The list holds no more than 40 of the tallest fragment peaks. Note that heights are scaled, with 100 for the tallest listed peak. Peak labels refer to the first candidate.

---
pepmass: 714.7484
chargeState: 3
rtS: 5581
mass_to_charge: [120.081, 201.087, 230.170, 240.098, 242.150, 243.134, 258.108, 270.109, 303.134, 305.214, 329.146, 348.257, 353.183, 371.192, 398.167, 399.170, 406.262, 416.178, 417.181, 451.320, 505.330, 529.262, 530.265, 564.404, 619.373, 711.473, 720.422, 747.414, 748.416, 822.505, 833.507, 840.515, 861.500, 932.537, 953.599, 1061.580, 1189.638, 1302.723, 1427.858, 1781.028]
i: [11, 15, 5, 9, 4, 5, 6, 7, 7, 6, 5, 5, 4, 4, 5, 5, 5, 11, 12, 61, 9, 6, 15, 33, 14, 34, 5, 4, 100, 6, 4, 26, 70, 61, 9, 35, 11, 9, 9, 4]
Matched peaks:
b4	748.42
b5	861.50
y1	451.32
b6	932.54
b7	1061.58
y3	711.47
y2	564.40
y4	840.52
int. AE	201.09
b3	619.37
b8	1189.64
immonium F	120.08
b9	1302.72
y5	953.60
b2	505.33
int. EQ-H2O	240.10
int. EQ	258.11
y4-H2O	822.51
whole tag	305.21
int. AEQ	329.15
int. EL	243.13
b1	406.26
a4	720.42
int. EQL	371.19
a5	833.51
int. QL	242.15
int. EQL-H2O	353.18
Best candidate: (tmtpro)-TVNELAEQLEFIK(tmtpro), probability 99%
Modified residues: a TMTpro tag on the N-terminus and a TMTpro tag on K13 | Monoisotopic mass: 2141.2229 Da | Precursor error: +0.2 ppm | Bond coverage: 12 of 12 | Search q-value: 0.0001 | Taxon: Rattus norvegicus | Observed mass: 2141.223 Da

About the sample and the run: The analysed material came from Rattus norvegicus. Recorded for this sample: material: hippocampus; time: aged (70 weeks old at start); tmt mix: ethanol gavage and water gavage rats; fraction: 3. Digestion protease: trypsin. Acquisition was done on Q Exactive HF.